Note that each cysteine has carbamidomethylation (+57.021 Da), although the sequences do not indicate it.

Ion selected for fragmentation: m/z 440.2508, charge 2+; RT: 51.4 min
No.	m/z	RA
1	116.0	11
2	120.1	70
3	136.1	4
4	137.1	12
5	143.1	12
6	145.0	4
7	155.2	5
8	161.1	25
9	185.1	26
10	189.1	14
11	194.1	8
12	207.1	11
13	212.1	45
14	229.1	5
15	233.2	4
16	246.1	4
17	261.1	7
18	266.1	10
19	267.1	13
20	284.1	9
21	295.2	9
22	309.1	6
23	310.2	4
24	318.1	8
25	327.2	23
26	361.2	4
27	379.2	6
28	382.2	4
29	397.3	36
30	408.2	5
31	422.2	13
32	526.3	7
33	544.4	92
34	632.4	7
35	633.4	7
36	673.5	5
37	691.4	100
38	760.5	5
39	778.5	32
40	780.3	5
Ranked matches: {"TSFFLVR[Label:13C(6)15N(4)]": "99%"}
Chemical formula: C36[13C]6H64N6[15N]4O10; Calculated mass: 878.4890 Da; Mass error: -2.2 ppm; Intensity explained: 67%; Bond coverage: 6 of 6; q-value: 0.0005; Protein match: ATP-dependent RNA helicase DDX54 (DDX54, Q8TDD1); Location: 313-319; Precursor neutral mass: 878.487 Da; Stretches of unproven order: none
Assignments:
y5	691.4
y4	544.4
immonium F	120.1
y3	397.3
y6	778.5
y1	185.1
a2	161.1
b2	189.1
y2-NH3	267.1
y2-H2O	266.1
y2	284.1
b3-H2O	318.1
y4-H2O	526.3
y5-H2O	673.5
y6-H2O	760.5

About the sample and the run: This sample is of Homo sapiens origin. Sample conditions: strain: HEK293 Flp-In T-REx; material: whole cell lysate; medium: SILAC DMEM high glucose with 10% dialyzed FBS; time: 72 h after siRNA transfection; silac mix: TRABD siRNA versus non-targeting siRNA. Digestion enzyme: trypsin. For these measurements the instrument was Orbitrap Ascend and fragmentation was done by HCD. Fragment tolerance: 0.5 m/z.